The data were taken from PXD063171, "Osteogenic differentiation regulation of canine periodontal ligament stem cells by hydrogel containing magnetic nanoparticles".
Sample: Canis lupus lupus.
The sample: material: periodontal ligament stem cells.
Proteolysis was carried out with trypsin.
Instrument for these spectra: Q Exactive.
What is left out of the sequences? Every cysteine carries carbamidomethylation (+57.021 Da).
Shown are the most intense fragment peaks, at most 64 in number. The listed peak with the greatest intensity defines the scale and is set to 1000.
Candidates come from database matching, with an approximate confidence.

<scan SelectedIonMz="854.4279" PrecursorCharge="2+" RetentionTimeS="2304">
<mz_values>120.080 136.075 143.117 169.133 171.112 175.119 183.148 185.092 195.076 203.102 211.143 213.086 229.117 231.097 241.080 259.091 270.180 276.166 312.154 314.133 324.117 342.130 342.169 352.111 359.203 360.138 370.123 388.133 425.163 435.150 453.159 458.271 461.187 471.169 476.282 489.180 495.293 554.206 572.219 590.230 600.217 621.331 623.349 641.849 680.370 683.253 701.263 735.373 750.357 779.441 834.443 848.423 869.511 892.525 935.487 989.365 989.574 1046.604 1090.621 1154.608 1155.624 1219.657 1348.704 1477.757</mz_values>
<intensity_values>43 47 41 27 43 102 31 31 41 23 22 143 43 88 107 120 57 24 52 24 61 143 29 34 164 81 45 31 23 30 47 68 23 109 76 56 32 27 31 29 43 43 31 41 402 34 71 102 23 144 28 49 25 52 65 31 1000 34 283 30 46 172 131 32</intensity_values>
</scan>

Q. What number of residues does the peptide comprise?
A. Residues: 15.

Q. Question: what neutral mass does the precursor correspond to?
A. That works out to 1706.841 Da: (m/z − 1.00728) × 2.

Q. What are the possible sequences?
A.
* ETEEETPLVGFSLTR, 0.99

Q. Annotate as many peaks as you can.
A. 175.119 is y1; 276.166 is y2; 476.282 is y4; 623.349 is y5; 680.370 is y6; 779.441 is y7; 892.525 is y8; 989.574 is y9; 495.293 is y9(2+); 1090.621 is y10; 1219.657 is y11; 1348.704 is y12; 1477.757 is y13; 231.097 is b2; 360.138 is b3; 489.180 is b4; 458.271 is y4-18; 213.086 is b2-18; 342.130 is b3-18; 471.169 is b4-18; 600.217 is b5-18; 701.263 is b6-18; 203.102 is a2; 461.187 is a4; 183.148 is int(PL-28); 211.143 is int(PL); 241.080 is int(EE-18); 259.091 is int(EE); 270.180 is int(LVG); 370.123 is int(EEE-18); 388.133 is int(EEE); 120.080 is imm(F)

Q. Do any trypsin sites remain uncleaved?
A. Missed cleavages: none.

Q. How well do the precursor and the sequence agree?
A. That is an error of +2.9 ppm, since the calculated m/z is 854.4254.

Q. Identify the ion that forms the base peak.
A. m/z 989.574, ion y9, the last 9 residues (PLVGFSLTR), charge 1+.